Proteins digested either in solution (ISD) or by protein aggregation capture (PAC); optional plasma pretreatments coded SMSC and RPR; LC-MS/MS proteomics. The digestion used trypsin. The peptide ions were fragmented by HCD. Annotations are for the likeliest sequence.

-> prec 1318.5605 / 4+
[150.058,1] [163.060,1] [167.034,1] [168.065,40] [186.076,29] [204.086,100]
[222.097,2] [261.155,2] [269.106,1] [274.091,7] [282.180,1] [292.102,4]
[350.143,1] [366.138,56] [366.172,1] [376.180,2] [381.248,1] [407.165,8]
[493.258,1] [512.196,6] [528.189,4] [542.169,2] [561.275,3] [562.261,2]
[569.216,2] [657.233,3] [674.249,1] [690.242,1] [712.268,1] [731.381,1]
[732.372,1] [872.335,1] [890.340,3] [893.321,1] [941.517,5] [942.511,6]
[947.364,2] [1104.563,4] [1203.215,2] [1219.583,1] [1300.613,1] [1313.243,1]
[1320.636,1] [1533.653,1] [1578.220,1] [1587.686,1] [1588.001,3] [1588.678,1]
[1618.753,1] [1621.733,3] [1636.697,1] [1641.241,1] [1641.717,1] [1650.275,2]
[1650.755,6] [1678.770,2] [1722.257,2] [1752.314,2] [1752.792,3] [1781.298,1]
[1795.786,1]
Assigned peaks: -
Putative peptide: no confident match